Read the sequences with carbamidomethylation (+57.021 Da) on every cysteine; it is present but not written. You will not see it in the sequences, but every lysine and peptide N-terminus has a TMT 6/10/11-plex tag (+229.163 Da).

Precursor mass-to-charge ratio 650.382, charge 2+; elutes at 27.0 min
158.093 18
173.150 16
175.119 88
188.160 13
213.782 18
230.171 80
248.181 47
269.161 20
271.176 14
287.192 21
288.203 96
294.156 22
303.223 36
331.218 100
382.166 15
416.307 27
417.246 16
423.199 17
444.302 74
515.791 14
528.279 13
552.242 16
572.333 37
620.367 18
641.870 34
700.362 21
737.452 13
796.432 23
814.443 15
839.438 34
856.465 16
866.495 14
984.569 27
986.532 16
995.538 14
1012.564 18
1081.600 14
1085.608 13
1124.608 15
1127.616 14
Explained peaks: y_1-NH3 (158.093), y_1 (175.119), intact tag (230.171), y_2-NH3 (271.176), y_2 (288.203), a_1 (303.223), b_1 (331.218), a_2 (416.307), y_3 (417.246), b_2 (444.302), y_4-H2O (528.279), precursor-NH3++ (641.870), b_5-NH3 (737.452), y_7-NH3 (839.438), y_7 (856.465), b_6-NH3 (866.495), a_7 (984.569), b_7-NH3 (995.538), b_7 (1012.564)
Match: TIPGREELR
Estimated confidence: 0.99
Mods: only the fixed ones; Chemical formula: C53[13C]4H99N16[15N]O17; Protein's organism: Mus musculus; Precursor neutral mass: 1298.749 Da

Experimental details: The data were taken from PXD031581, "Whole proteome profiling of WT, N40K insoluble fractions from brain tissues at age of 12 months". The analysed material came from Mus musculus. Sample details: run type: fraction series; material: hippocampus; time: 12 months of age; extract: RIPA-insoluble fraction (8 M urea, 2% SDS); tmt mix: wild type and N40K transgenic; fraction: 35. Proteolysis: trypsin. Run on Q Exactive HF, fragmented with HCD.